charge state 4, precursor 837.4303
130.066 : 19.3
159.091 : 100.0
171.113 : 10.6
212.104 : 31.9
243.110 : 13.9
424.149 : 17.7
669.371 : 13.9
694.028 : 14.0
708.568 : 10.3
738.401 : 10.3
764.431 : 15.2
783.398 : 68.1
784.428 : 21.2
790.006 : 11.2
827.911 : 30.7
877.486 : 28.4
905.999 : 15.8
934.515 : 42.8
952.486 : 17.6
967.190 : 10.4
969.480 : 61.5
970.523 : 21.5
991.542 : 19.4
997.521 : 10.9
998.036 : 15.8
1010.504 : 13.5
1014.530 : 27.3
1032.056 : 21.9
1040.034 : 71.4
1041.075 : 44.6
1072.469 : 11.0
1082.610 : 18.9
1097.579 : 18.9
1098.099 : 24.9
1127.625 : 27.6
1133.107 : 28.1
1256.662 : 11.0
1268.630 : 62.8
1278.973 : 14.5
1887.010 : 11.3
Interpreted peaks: 1040.034 [y20++]; 171.113 [b1 +(+42.01)-K]; 783.398 [b7]; 969.480 [b8 +W]; 1268.630 [b11 +LAD]; 212.104 [int GGP]; 159.091 [W immonium]
Hits: {"(+42.01)-KIDAAQNWLADPNGGPEGEEQIRGALAEARK": "low"}

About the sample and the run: The sample material stems from Homo sapiens. Peptides were produced with trypsin as the protease. Fragmentation method: HCD.